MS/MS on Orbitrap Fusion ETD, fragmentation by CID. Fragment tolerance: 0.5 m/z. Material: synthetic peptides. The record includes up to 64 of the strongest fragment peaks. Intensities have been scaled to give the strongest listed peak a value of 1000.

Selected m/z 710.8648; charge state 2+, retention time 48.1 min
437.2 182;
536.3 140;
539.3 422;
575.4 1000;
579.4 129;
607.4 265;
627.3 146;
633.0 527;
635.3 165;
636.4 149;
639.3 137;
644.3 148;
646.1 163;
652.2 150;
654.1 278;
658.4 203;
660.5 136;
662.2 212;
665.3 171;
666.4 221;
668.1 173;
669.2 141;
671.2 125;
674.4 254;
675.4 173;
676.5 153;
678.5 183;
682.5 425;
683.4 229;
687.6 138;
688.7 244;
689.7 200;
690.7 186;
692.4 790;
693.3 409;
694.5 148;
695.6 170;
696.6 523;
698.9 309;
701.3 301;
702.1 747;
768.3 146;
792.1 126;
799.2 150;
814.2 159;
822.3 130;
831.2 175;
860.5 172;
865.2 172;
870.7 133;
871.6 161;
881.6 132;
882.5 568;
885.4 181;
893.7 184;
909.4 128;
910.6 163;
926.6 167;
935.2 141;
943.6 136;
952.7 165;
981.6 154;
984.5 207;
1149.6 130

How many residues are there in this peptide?
Its length is 13 residues.

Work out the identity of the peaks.
437.2 -> y3; 536.3 -> y4; 539.3 -> b6; 575.4 -> y10^2+; 607.4 -> y5; 633.0 -> y11^2+; 682.5 -> y12^2+; 702.1 -> p-H2O^2+; 882.5 -> y7; 885.4 -> b9; 981.6 -> y8; 984.5 -> b10; 1149.6 -> y10

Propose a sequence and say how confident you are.
GVDPAVFQAVFDR
Match confidence: 99%
Other candidates: nothing close

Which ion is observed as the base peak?
The peak at m/z 575.4 belongs to y10^2+, i.e. the last 10 residues (PAVFQAVFDR), charge 2+.

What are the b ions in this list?
b6, b9 and b10.

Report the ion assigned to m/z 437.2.
m/z 437.2 is y3: the last 3 residues (FDR), charge 1+.

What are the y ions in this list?
y3, y4, y5, y7, y8, y10, y11 and y12.